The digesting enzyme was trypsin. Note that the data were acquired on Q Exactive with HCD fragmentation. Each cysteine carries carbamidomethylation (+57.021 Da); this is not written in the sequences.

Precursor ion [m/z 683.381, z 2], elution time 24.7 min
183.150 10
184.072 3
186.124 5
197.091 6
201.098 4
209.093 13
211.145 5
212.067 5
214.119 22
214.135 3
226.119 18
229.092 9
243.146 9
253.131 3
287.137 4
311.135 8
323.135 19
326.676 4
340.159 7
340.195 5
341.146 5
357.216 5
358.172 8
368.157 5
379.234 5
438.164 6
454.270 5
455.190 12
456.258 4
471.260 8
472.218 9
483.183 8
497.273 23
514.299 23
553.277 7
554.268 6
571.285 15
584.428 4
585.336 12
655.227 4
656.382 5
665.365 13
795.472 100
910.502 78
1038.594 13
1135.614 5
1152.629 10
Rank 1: VNNKDLPAPIER - high, 98%
Mods: none; Intensity explained: 76%; Bonds covered: 6 of 11; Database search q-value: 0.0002; Neutral mass: 1364.747 Da; Order taken from the database: V1-N2, L6-P7, P9-R12
Annotation:
183.150  internal LP-CO
186.124  a(2)
197.091  b(2)-NH3
201.098  internal NN-CO
211.145  internal LP
214.119  b(2)
229.092  internal NN
243.146  internal NK
287.137  y(2)-NH3
311.135  b(3)-NH3
357.216  internal KDL
358.172  internal NKD
379.234  internal LPAP
454.270  internal KDLP
456.258  b(4)
471.260  internal NKDL
472.218  internal NNKD
497.273  y(4)-NH3
514.299  y(4)
553.277  b(5)-H2O
571.285  b(5)
585.336  y(5)
665.365  y(6)-NH3
795.472  y(7)
910.502  y(8)
1038.594  y(9)
1135.614  y(10)-NH3
1152.629  y(10)